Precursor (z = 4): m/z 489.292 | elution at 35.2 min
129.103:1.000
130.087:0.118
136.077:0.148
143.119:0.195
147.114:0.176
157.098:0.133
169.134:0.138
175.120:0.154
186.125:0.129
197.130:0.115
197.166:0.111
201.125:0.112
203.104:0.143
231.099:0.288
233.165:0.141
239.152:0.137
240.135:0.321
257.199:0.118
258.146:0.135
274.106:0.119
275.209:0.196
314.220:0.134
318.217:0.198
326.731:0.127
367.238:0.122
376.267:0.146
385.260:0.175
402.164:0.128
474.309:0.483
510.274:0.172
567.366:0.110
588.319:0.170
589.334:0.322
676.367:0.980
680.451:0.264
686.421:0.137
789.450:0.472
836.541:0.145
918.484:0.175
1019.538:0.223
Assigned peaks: 129.103 y(1)-H2O, 130.087 y(1)-NH3, 147.114 y(1), 157.098 int(VG), 169.134 int(PV-CO), 186.125 b(2), 197.130 int(PV), 201.125 int(VT), 203.104 int(TE-CO), 231.099 int(TE), 240.135 int(GVT-H2O), 257.199 y(2)-H2O, 258.146 int(GVT), 274.106 int(SDA), 275.209 y(2), 314.220 b(3), 367.238 int(PVGL), 385.260 y(3)-H2O, 402.164 int(SDAQ), 474.309 y(4), 510.274 y(9)^2+, 567.366 b(6), 588.319 y(11)^2+, 589.334 y(5), 676.367 y(6), 680.451 b(7), 789.450 y(7), 836.541 b(9), 1019.538 y(9)
Best match: KGKPVGLVGVTELSDAQKK (confidence 0.99)
Chemical formula: C86H152N24O27
Calculated monoisotopic mass: 1953.1259 Da
Explained intensity: 81%
Organism: Homo sapiens
Measured neutral mass: 1953.139 Da

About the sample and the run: Sample: Homo sapiens. Fragmentation was done with HCD.